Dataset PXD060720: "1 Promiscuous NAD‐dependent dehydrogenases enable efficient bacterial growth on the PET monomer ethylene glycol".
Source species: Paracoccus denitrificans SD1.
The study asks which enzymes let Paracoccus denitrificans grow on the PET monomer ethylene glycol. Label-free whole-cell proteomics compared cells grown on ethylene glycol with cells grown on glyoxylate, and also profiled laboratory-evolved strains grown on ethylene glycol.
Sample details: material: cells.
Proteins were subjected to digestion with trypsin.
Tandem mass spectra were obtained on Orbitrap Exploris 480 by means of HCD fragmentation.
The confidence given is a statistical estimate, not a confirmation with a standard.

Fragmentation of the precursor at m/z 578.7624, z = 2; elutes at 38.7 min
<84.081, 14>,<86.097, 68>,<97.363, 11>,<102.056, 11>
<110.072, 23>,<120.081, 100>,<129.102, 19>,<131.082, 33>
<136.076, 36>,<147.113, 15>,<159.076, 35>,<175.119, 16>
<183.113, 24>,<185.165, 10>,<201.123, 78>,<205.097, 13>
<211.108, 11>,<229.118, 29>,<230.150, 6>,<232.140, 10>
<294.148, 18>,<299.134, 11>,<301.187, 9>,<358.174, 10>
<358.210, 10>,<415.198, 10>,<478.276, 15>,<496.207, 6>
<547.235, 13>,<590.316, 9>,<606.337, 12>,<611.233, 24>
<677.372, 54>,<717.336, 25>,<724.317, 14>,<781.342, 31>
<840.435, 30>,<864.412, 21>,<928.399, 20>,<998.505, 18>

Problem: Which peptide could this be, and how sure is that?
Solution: EVFGLDSDM[Oxidation]K
Match probability: 99%

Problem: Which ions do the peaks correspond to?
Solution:
y1 +K 147.11
y2 +M[Oxidation] 294.15
y4 +SD 496.21
y5 +D 611.23
y6 +L 724.32
y7 +G 781.34
y8 +F 928.40
b2 +EV 229.12
y1-H2O 129.10
y2-CH4SO 230.15
y5-CH4SO 547.24
y7-CH4SO 717.34
y8-CH4SO 864.41
b2-H2O 211.11
b3-H2O 358.17
b4-H2O 415.20
a1 102.06
a2 201.12
int FG 205.10
immonium K-NH3 84.08
immonium L/I 86.10
immonium F 120.08

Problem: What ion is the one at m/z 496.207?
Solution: m/z 496.207 corresponds to y4, i.e. the last 4 residues (SDMK), charge 1+.

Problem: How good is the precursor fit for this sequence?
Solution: Theoretical m/z = 578.7632, thus error = -1.3 ppm.

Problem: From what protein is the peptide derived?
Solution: Cobaltochelatase subunit CobS (Pden_2189, A1B437), residues 16 to 25.

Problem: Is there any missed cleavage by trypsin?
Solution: No.